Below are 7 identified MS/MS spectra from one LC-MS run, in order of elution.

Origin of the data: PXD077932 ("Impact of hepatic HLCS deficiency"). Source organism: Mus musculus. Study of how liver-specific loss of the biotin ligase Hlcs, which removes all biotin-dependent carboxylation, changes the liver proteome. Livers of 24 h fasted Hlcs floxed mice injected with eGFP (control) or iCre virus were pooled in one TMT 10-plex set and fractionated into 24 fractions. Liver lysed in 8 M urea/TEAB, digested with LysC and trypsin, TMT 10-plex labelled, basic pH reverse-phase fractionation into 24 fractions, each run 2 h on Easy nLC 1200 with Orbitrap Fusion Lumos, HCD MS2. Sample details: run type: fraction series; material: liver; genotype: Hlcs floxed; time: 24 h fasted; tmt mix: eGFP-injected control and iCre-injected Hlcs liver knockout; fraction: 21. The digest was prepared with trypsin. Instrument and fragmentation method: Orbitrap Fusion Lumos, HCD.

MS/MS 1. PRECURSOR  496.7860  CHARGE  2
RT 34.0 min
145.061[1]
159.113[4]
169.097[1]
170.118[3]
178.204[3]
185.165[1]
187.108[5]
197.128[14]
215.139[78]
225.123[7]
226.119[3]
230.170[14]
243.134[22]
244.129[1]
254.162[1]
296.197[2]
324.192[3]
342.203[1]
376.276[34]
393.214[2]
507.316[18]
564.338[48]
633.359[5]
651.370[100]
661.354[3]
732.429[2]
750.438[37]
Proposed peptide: EIVSGMK[TMT6plex], 0.99
Mods: a TMT 6/10/11-plex tag on K7
Formula: C40[13C]4H78N9[15N]O13S
Precursor error: -0.1 ppm
Intensity explained: 93%
Backbone bonds with an ion: 5 of 6
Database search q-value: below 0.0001
Source protein: Rho GDP-dissociation inhibitor 1 (Arhgdia, Q99PT1)
Peak identities:
145.061,int(SG)
159.113,int(VS-CO)
169.097,int(VS-H2O)
187.108,int(VS)
215.139,a2+
225.123,b2-H2O+
226.119,int(VSG-H2O)
230.170,intact tag
243.134,b2+
244.129,int(VSG)
324.192,b3-H2O+
342.203,b3+
376.276,y1+
507.316,y2+
564.338,y3+
633.359,y4-H2O+
651.370,y4+
732.429,y5-H2O+
750.438,y5+

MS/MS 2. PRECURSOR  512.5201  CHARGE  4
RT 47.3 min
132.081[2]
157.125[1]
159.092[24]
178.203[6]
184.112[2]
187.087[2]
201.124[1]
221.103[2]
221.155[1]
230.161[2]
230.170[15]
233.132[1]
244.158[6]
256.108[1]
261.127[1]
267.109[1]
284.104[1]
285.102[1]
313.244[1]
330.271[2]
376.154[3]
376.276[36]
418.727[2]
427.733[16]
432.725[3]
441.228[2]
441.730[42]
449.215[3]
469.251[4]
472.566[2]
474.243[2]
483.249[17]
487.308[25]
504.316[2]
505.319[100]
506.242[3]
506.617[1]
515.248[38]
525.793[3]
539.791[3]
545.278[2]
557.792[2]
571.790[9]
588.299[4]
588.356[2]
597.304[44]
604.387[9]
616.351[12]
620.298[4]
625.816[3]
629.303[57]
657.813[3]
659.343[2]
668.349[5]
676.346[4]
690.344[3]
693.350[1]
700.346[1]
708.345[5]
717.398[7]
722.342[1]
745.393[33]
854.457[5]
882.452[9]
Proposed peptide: K[TMT6plex]EEEHM[Oxidation]IDWVEK[TMT6plex], 0.85; alternatively [TMT6plex]-KEEEHM[Oxidation]IDWVEK[TMT6plex], 0.10
The doubt is over which residue is modified.
Mods: a TMT 6/10/11-plex tag on K1, oxidation on M6 and a TMT 6/10/11-plex tag on K12
Formula: C85[13C]8H145N19[15N]2O28S
Precursor error: +0.7 ppm
Intensity explained: 74%
Backbone bonds with an ion: 10 of 11
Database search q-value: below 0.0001
Source protein: ATP synthase peripheral stalk subunit b, mitochondrial (Atp5pb, Q9CQQ7)
Peak identities under the best match:
159.092,imm W
230.170,intact tag
233.132,int(M[Oxidation]I-CO)
244.158,b2++
261.127,int(M[Oxidation]I)
267.109,int(EH)
285.102,int(HM[Oxidation])
330.271,a1+
376.154,int(M[Oxidation]ID)
376.276,y1+
432.725,b5-H2O++
441.730,b5++
487.308,b2+
505.319,y2+
506.242,b6-H2O++
515.248,b6++
571.790,b7++
588.356,a3+
604.387,y3+
616.351,b3+
620.298,b8-H2O++
629.303,b8++
717.398,a4+
722.342,b9++
745.393,b4+
854.457,a5+
882.452,b5+

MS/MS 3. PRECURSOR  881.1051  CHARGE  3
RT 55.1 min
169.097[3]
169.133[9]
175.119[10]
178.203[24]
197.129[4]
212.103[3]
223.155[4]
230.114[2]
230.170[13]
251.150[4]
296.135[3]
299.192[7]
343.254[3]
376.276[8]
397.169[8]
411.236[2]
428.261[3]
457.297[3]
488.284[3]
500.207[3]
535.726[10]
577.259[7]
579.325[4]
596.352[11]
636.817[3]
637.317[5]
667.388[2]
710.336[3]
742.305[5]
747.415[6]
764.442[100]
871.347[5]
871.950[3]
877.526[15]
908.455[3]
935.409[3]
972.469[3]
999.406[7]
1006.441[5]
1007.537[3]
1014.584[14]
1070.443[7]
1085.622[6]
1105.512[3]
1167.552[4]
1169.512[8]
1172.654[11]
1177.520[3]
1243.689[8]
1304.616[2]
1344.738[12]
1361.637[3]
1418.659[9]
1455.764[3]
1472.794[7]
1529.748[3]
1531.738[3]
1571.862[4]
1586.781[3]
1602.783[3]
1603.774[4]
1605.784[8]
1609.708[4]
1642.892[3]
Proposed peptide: [TMT6plex]-S[Phospho]PTM[Oxidation]EQAVQTASAHLPAPAPVGR, 0.98
Mods: a TMT 6/10/11-plex tag on the N-terminus, phosphorylation on S1 and oxidation on M4
Formula: C107[13C]4H183N31[15N]O38PS
Precursor error: +0.0 ppm
Intensity explained: 73%
Backbone bonds with an ion: 17 of 22
Source protein: Protein LSM14 homolog A (Lsm14a, Q8K2F8)
Peak identities:
169.097,int(PA)
169.133,int(PV-CO)
175.119,y1+
197.129,int(PV)
212.103,int(QT-H2O)
223.155,int(HL-CO)
230.114,int(QT)
230.170,intact tag
251.150,int(HL)
296.135,int(SAH)
397.169,b1+
411.236,y4-NH3+
428.261,y4+
577.259,b3-H2O+
579.325,y6-NH3+
596.352,y6+
667.388,y7+
742.305,b4+
747.415,y8-NH3+
764.442,y8+
871.347,b5+
877.526,y9+
935.409,b6-CH4SO+
972.469,b7-H3PO4+
999.406,b6+
1006.441,b7-CH4SO+
1014.584,y10+
1070.443,b7+
1085.622,y11+
1105.512,b8-CH4SO+
1169.512,b8+
1172.654,y12+
1243.689,y13+
1344.738,y14+
1455.764,y15-NH3+
1472.794,y15+
1529.748,b13-H3PO4+
1571.862,y16+
1609.708,b13-H2O+
1642.892,y17+

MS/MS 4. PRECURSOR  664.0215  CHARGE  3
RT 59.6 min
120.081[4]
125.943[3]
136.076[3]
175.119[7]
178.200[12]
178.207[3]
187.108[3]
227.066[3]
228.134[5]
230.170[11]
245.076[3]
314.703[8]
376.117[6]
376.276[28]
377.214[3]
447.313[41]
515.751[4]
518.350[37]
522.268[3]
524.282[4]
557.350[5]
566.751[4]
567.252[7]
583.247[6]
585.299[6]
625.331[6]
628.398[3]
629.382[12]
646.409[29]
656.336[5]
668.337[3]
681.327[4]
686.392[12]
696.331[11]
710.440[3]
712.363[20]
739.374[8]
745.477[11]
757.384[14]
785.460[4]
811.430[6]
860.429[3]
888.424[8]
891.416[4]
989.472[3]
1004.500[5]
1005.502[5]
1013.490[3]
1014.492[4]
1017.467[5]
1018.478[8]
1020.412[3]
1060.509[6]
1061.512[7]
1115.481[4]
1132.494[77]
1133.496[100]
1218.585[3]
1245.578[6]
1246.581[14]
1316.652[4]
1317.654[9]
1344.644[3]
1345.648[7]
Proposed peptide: LGREEATMEDIVQAAK[TMT6plex], 0.99
Mods: a TMT 6/10/11-plex tag on K16
Formula: C81[13C]4H145N22[15N]O29S
Precursor error: +1.1 ppm
Intensity explained: 66%
Backbone bonds with an ion: 11 of 15
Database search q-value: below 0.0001
Source protein: Bile salt export pump (Abcb11, Q9QY30)
Peak identities:
227.066,int(ED-H2O)
228.134,int(VQ)
230.170,intact tag
245.076,int(ED)
376.117,int(MED)
376.276,y1+
447.313,y2+
518.350,y3+
566.751,b10++
585.299,b5+
628.398,y4-H2O+
629.382,y4-NH3+
646.409,y4+
656.336,b6+
739.374,b7-H2O+
745.477,y5+
757.384,b7+
860.429,a8+
888.424,b8+
989.472,a9+
1017.467,b9+
1132.494,b10+
1133.496,b10+ 13C
1245.578,b11+
1316.652,a12+
1344.644,b12+

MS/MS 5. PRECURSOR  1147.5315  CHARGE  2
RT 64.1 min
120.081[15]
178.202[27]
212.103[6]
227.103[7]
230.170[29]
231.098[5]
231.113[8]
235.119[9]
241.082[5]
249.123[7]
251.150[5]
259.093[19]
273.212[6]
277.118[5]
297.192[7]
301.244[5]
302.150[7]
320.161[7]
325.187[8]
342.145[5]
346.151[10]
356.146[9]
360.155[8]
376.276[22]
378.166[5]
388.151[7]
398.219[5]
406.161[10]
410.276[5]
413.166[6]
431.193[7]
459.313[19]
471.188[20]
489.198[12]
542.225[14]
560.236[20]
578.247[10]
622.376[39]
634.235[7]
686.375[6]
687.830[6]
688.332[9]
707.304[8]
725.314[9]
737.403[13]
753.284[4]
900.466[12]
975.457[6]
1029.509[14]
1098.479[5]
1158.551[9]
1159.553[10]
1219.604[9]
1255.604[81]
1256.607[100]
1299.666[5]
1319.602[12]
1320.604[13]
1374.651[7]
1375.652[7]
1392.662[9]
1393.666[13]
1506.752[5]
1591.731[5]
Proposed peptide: EEFTAFLHPEEYDYM[Oxidation]K[TMT6plex], 0.90
Mods: oxidation on M15 and a TMT 6/10/11-plex tag on K16
Formula: C103[13C]4H149N20[15N]O33S
Precursor error: +1.4 ppm
Intensity explained: 71%
Backbone bonds with an ion: 7 of 15
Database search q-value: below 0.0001
Source protein: Calumenin (Calu, O35887)
Peak identities:
120.081,imm F
230.170,intact tag
231.098,a2+
241.082,b2-H2O+
259.093,b2+
302.150,int(FTA-H2O)
320.161,int(FTA)
356.146,int(PEE)
376.276,y1+
378.166,a3+
388.151,b3-H2O+
398.219,int(FLH)
406.161,b3+
459.313,y2-CH4SO+
489.198,b4-H2O+
560.236,b5-H2O+
578.247,b5+
622.376,y3-CH4SO+
634.235,int(PEEYD)
686.375,y3+
707.304,b6-H2O+
725.314,b6+
737.403,y4-CH4SO+
900.466,y5-CH4SO+
975.457,b8+
1029.509,y6-CH4SO+
1158.551,y7-CH4SO+
1159.553,y7-CH4SO+ 13C
1255.604,y8-CH4SO+
1256.607,y8-CH4SO+ 13C
1319.602,y8+
1320.604,y8+ 13C
1392.662,y9-CH4SO+
1393.666,y9-CH4SO+ 13C

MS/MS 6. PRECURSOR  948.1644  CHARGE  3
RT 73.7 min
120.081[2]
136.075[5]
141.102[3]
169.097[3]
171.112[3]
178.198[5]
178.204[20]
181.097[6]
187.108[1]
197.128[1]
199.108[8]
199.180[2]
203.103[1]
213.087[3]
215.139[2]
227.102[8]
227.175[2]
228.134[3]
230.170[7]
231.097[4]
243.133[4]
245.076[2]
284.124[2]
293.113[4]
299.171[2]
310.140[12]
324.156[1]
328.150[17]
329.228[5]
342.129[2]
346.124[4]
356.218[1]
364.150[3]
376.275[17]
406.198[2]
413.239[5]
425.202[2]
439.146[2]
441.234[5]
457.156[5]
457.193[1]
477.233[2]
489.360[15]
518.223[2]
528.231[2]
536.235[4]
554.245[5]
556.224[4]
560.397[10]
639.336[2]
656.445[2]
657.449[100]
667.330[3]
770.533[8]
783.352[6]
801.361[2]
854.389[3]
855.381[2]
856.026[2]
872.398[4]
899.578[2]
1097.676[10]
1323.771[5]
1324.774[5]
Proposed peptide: ETEDVNLAYEILEPEPTEIPALK[TMT6plex], 0.99
Mods: a TMT 6/10/11-plex tag on K23
Formula: C125[13C]4H205N26[15N]O44
Precursor error: -0.9 ppm
Intensity explained: 86%
Backbone bonds with an ion: 11 of 22
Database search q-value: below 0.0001
Source protein: General transcription factor IIE subunit 1 (Gtf2e1, Q9D0D5)
Peak identities:
136.075,imm Y
141.102,int(PA-CO)
169.097,int(PA)
171.112,int(PT-CO)
181.097,int(PT-H2O)
199.108,int(PT)
199.180,int(IL-CO)
203.103,a2+
213.087,b2-H2O+
215.139,int(EI-CO)
227.102,int(EP)
227.175,int(IL)
228.134,int(NL)
230.170,intact tag
231.097,b2+
243.133,int(EI)
245.076,int(ED)
293.113,int(YE)
299.171,int(NLA)
310.140,int(EPT-H2O)
324.156,int(PEP)
328.150,int(EPT)
329.228,y4++
342.129,b3-H2O+
346.124,int(TED)
356.218,int(EIL)
364.150,int(AYE)
376.275,y1+
406.198,int(YEI)
425.202,int(PEPT)
441.234,int(PTEI)
457.156,b4-H2O+
457.193,int(EPTE)
477.233,int(LAYE)
489.360,y2+
554.245,int(PEPTE)
556.224,b5-H2O+
560.397,y3+
657.449,y4+
667.330,int(PEPTEI)
770.533,y5+
783.352,b7-H2O+
801.361,b7+
854.389,b8-H2O+
872.398,b8+
899.578,y6+
1097.676,y8+
1323.771,y10+
1324.774,y10+ 13C

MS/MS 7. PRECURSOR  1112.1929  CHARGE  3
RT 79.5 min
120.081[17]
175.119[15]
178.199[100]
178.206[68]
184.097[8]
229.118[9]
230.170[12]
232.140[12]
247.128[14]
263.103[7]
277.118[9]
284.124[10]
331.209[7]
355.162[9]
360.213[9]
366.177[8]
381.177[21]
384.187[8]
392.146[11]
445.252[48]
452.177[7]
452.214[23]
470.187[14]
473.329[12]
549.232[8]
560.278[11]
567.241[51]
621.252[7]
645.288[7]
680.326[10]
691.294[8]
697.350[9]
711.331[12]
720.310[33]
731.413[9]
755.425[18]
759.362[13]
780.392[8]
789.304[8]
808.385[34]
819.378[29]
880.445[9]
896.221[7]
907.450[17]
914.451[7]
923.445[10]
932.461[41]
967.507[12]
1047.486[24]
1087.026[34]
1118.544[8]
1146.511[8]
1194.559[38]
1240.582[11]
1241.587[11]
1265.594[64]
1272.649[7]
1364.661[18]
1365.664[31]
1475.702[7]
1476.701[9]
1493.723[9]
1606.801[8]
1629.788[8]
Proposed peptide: LDDFEAGTATAAPPGEADLQVAFDIVC[Carbamidomethyl]DNVGR, 0.90
Mods: carbamidomethylation on C27
Formula: C143H220N38O52S
Precursor error: +3.3 ppm
Intensity explained: 47%
Backbone bonds with an ion: 14 of 31
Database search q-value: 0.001
Source protein: FAS-associated death domain protein (Fadd, Q61160)
Peak identities:
120.081,imm F
175.119,y1+
229.118,b2+
232.140,y2+
284.124,int(PGE)
331.209,y3+
355.162,int(PGEA)
381.177,int(PPGE)
392.146,int(DFE)
445.252,y4+
452.214,int(PPGEA)
470.187,int(PGEAD)
560.278,y5+
567.241,int(PPGEAD)
691.294,b6+
720.310,y6+
819.378,y7+
914.451,y8-H2O+
932.461,y8+
1047.486,y9+
1194.559,y10+
1265.594,y11+
1364.661,y12+
1475.702,y13-NH3+
1476.701,y13-NH3+ 13C